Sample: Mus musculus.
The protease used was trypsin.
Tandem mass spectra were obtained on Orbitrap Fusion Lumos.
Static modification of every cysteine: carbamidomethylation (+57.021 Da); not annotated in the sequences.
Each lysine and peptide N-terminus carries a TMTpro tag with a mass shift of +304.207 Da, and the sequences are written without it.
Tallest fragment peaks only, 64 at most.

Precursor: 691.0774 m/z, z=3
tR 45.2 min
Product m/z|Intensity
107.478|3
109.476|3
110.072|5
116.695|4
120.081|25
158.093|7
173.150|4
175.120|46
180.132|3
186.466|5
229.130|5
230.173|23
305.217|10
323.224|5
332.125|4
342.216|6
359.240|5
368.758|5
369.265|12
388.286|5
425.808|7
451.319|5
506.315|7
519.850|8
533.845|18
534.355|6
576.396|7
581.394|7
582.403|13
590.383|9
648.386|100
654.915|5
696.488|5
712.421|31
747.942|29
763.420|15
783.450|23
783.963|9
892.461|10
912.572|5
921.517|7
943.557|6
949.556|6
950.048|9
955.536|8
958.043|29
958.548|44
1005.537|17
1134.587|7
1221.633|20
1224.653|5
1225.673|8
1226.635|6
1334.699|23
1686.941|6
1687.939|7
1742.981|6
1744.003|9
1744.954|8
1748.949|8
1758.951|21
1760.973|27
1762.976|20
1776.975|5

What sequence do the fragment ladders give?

The precursor at m/z 691.0774 with charge 3+ has a neutral mass of 2070.210 Da.

y series, read from the C-terminus, starting from water plus a proton (19.018):
y1 175.120: +156.102 = R
y3 359.240: +184.120 = perhaps A + L/I (order unknown)
y4 506.315: +147.075 = F
y6 648.386: +142.071 = a gap consistent with A + A
y7 763.420: +115.034 = D
y8 892.461: +129.041 = E
y9 1005.537: +113.076 = L/I
y10 1134.587: +129.050 = E
y11 1221.633: +87.046 = S
y12 1334.699: +113.066 = L/I
From: last y ion; to: whole peptide (MH+); difference: 736.52 = K(+304.21) with the terminal +304.21

Putting the steps together: KLSELED(142.071 Da)F(184.120 Da)R. This is not a full sequence. Any L could be I.

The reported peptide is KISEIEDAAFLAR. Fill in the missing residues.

142.071: AA, 142.074 by calculation
184.120: LA, 184.121 by calculation
The peptide's calculated mass is 2070.197 Da.

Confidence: 99%
Fragment ions: 175.12: y1 +R; 359.24: y3 +LA; 506.32: y4 +F; 648.39: y6 +AA; 763.42: y7 +D; 892.46: y8 +E; 1005.54: y9 +I; 1134.59: y10 +E; 1221.63: y11 +S; 1334.70: y12 +I; 369.27: b1²⁺ +K; 425.81: b2²⁺ +I; 533.85: b4²⁺ +SE; 590.38: b5²⁺ +I; 654.92: b6²⁺ +E; 712.42: b7²⁺ +D; 747.94: b8²⁺ +A; 783.45: b9²⁺ +A; 158.09: y1-NH3; 229.13: y2-NH3; 342.22: y3-NH3; 120.08: imm(F); 305.22: cleaved tag